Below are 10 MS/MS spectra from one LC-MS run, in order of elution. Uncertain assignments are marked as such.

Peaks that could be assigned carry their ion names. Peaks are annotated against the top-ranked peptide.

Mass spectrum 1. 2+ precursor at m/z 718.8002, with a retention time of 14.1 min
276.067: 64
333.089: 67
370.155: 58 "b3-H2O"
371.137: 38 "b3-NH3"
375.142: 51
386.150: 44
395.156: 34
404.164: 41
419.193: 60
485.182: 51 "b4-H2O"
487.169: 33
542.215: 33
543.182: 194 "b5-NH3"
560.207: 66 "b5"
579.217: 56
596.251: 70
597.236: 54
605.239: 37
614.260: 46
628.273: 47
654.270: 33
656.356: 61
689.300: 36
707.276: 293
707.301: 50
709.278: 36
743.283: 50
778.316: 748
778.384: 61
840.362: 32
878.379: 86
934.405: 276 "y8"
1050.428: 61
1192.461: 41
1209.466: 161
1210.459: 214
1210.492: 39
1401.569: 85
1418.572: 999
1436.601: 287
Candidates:
1) C(cam)LNDGNNNDC(cam)LK	0.60

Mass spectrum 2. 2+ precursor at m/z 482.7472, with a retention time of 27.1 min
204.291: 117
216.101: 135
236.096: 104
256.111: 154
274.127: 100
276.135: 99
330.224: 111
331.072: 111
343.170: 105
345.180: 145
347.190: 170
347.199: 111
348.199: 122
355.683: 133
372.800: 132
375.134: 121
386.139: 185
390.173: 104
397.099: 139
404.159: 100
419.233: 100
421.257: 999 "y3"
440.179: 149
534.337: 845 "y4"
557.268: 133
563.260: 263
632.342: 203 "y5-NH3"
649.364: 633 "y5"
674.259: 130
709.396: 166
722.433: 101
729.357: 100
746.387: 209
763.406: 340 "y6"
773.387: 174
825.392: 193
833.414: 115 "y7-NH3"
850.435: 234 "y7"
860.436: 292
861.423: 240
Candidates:
1) NSNDIFVR	0.95

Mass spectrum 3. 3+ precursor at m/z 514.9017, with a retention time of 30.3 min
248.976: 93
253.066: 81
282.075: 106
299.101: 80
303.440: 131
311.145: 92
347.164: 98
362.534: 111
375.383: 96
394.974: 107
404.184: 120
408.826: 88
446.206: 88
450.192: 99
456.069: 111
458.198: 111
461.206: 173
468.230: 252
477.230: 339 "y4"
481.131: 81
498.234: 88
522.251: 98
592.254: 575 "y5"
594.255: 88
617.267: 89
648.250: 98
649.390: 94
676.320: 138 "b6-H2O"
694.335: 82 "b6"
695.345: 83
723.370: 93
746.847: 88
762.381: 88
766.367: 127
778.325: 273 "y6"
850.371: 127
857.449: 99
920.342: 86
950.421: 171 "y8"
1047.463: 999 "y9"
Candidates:
1) VVC(cam)HPTAWDMGNR	0.95

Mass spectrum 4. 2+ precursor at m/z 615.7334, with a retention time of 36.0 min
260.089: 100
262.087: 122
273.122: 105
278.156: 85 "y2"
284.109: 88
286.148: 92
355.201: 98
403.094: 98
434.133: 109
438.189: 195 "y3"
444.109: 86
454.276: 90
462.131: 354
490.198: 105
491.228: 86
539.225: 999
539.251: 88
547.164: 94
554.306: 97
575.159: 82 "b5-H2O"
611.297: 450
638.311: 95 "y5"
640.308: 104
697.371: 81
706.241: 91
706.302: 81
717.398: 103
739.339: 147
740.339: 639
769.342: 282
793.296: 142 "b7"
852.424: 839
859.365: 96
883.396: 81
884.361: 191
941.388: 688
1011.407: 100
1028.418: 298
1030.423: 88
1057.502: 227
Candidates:
1) MEGDC(cam)LSC(cam)MK	0.65

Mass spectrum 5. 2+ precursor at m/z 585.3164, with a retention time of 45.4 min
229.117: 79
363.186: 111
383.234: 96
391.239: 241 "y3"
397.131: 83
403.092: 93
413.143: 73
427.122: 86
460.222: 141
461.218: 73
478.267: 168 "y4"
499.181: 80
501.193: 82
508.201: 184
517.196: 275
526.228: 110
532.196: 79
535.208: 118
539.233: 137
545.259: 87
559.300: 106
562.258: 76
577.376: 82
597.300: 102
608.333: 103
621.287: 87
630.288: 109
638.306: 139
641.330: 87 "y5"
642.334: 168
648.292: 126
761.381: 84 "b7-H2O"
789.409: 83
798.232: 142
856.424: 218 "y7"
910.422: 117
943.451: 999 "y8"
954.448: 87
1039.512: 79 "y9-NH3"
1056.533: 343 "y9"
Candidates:
1) IISTNYSIMK	0.98

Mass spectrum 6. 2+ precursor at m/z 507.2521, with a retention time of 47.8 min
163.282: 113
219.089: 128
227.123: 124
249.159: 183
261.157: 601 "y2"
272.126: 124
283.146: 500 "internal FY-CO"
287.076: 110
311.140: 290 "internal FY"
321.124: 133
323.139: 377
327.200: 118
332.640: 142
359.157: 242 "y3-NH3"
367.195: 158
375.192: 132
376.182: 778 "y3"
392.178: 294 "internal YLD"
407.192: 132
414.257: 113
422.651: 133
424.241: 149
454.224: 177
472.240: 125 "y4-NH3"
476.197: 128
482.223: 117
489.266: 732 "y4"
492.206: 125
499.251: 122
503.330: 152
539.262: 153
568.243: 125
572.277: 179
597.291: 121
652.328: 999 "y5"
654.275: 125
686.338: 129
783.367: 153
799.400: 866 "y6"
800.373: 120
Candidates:
1) DVFYLDNK	0.95

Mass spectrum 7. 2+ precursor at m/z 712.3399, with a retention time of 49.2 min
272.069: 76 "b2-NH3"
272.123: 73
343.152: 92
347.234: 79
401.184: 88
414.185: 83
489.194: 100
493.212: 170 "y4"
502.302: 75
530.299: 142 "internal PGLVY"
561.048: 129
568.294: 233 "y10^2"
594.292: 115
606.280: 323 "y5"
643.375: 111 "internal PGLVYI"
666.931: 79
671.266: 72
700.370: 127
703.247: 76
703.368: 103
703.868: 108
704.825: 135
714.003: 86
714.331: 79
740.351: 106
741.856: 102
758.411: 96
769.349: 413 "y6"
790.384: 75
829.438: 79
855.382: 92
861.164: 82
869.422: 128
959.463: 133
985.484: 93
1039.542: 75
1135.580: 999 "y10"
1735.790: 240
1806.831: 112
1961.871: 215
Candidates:
1) C(cam)QPGLVYIDAC(cam)K	0.90

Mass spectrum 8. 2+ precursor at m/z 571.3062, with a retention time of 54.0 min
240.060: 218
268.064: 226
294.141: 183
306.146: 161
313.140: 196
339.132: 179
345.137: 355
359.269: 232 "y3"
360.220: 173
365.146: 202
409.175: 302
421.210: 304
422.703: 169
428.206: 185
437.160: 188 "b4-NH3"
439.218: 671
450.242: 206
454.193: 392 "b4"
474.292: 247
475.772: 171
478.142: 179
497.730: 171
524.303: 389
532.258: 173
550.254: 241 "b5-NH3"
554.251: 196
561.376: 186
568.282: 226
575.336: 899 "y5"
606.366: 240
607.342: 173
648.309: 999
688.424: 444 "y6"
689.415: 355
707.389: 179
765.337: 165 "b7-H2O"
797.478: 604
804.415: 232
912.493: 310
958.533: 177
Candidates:
1) (pyro)-QVDQISELVK	0.45

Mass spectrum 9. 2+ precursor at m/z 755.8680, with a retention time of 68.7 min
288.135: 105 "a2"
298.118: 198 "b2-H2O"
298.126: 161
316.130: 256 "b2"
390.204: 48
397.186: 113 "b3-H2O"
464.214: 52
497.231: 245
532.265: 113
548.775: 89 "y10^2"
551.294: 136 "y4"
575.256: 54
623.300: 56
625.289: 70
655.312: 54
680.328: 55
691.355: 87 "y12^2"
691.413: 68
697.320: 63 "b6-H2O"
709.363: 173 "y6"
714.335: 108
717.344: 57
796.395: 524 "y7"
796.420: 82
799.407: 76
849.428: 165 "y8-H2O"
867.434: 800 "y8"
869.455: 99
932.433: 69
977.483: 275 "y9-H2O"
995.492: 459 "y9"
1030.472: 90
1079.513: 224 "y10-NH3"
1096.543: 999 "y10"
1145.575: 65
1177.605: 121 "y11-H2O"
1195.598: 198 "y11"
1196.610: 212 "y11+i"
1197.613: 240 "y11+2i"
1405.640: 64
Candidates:
1) EWVTQASGTWFAK	0.99

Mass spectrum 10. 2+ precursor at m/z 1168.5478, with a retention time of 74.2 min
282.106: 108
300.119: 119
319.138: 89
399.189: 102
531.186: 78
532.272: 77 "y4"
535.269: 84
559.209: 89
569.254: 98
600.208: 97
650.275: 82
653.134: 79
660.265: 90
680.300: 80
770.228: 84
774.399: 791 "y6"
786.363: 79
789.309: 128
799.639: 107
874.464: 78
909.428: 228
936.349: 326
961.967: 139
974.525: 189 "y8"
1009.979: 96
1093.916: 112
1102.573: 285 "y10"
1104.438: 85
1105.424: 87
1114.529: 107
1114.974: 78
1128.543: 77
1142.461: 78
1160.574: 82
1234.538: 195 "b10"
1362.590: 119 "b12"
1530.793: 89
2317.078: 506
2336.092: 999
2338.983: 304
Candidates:
1) MKDDMQLEDKAGLSLEEQQK	0.30

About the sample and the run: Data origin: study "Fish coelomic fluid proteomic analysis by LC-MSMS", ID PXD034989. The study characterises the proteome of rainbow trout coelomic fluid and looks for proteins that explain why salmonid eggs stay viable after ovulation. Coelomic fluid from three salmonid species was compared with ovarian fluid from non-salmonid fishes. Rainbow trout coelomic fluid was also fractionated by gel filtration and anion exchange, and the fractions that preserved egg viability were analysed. Digestion was done with trypsin. Analysis was carried out on timsTOF Pro.